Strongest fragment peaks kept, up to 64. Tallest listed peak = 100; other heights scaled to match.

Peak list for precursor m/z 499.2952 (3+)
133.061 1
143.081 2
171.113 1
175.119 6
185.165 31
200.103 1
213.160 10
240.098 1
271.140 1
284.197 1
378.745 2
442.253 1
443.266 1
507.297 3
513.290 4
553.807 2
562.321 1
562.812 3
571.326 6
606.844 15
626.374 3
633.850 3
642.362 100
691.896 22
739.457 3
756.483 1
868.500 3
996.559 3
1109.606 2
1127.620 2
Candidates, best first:
1. IVAAQQELLAQRR [0.99]
Bond coverage: 8 of 12
Protein's organism: Mus musculus
Neutral mass: 1494.864 Da
Explained peaks: 642.36 y11(2+), 185.17 a2, 691.90 y12(2+), 606.84 y10(2+), 213.16 b2, 571.33 y9(2+), 175.12 y1, 513.29 y4-NH3, 996.56 y8-NH3, 868.50 y7-NH3, 626.37 y5-NH3, 507.30 y8(2+), 562.81 y9-NH3(2+), 633.85 y11-NH3(2+), 739.46 y6-NH3, 378.75 y6(2+), 143.08 internal AA, 284.20 b3, 756.48 y6, 562.32 y9-H2O(2+), 442.25 y3-NH3, 271.14 internal AAQ, 200.10 internal AQ, 443.27 y7(2+), 171.11 internal VA

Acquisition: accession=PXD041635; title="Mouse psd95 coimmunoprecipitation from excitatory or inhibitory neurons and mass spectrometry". Sample organism: Mus musculus. The study identifies PSD95-associated proteins in excitatory versus inhibitory neurons of mouse brain. A Cre-dependent PSD95-GFP knock-in was expressed in CaMKII-positive excitatory or vGAT-positive inhibitory neurons, and PSD95 complexes were pulled down with a GFP nanobody for proteomic analysis. Sample details: genotype: PSD95-GFP knock-in, Cre in vGAT inhibitory neurons; neuron type: inhibitory; extract: GFP nanobody pull-down of PSD95 complexes. The peptides come from proteins digested with trypsin. How were the spectra acquired? On LTQ, using HCD.